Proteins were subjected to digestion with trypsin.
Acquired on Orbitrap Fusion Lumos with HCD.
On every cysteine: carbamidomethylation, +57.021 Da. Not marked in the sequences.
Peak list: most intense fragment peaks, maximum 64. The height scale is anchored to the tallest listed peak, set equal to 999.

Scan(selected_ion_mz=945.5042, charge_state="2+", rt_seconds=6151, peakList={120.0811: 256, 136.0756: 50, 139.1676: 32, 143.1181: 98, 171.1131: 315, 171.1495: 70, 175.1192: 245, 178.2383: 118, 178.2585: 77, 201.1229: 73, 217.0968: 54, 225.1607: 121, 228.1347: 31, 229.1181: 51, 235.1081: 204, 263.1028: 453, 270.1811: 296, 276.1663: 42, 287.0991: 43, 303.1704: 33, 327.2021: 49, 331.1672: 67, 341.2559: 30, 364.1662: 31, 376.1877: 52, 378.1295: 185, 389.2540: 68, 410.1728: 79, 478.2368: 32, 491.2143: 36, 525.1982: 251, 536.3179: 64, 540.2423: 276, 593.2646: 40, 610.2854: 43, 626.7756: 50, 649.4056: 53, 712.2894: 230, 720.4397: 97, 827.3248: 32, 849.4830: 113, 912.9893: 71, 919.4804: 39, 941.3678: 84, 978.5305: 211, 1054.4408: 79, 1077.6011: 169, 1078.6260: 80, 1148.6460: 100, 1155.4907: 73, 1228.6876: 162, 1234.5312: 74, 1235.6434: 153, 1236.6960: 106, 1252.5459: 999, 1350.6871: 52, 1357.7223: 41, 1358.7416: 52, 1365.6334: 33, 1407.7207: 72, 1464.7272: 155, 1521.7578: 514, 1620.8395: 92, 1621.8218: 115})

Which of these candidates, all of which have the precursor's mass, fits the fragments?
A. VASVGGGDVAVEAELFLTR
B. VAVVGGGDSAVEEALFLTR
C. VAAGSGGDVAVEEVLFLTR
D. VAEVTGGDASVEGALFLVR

Option B: VAVVGGGDSAVEEALFLTR. Ion matches (b and y): 10 for A, 18 for B, 6 for C and 2 for D.

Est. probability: 99%
Interpreted peaks: immonium F = 120.0811; a2 = 143.1181; b2 = 171.1131; y1 = 175.1192; b3 = 270.1811; y2 = 276.1663; GGGD internal = 287.0991; AVVG internal = 327.2021; y3 = 389.2540; y4 = 536.3179; y5 = 649.4056; y6 = 720.4397; y7 = 849.4830; y8 = 978.5305; y9 = 1077.6011; y10 = 1148.6460; y11 = 1235.6434; y12 = 1350.6871; y13 = 1407.7207; y14 = 1464.7272; y15 = 1521.7578; y16 = 1620.8395